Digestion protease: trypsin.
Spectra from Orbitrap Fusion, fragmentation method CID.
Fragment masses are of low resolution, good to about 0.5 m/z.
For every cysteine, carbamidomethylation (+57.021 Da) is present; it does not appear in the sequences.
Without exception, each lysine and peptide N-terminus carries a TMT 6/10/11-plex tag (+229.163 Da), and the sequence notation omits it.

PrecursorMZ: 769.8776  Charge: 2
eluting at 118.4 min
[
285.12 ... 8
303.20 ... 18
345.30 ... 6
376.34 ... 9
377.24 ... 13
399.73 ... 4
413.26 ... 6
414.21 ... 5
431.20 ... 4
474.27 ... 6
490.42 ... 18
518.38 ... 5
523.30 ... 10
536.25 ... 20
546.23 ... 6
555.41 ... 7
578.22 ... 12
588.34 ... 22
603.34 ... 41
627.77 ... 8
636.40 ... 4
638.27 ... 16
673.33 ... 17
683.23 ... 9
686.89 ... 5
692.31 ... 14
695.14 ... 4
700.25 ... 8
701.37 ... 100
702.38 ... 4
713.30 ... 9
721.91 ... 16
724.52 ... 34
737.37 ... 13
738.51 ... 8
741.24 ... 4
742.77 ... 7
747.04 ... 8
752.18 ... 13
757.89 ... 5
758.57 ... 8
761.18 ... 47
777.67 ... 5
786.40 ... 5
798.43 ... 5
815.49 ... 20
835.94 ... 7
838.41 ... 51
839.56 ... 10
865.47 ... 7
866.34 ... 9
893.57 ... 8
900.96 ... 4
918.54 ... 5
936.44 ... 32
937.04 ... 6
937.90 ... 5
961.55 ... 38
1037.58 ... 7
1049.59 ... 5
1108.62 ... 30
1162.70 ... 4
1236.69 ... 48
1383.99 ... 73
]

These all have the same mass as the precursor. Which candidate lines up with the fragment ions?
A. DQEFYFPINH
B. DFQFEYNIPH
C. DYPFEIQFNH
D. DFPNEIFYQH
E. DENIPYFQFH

Candidate E, DENIPYFQFH.

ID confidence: 99%
Fragment matches: 303.20 y2, 431.20 y3, 578.22 y4, 741.24 y5, 838.41 y6, 345.30 b1, 474.27 b2, 588.34 b3, 701.37 b4, 798.43 b5, 961.55 b6, 1108.62 b7, 1236.69 b8, 285.12 y2-H2O, 413.26 y3-H2O, 673.33 a4, 761.18 prec-H2O(2+), 702.38 b4 iso1, 839.56 y6 iso1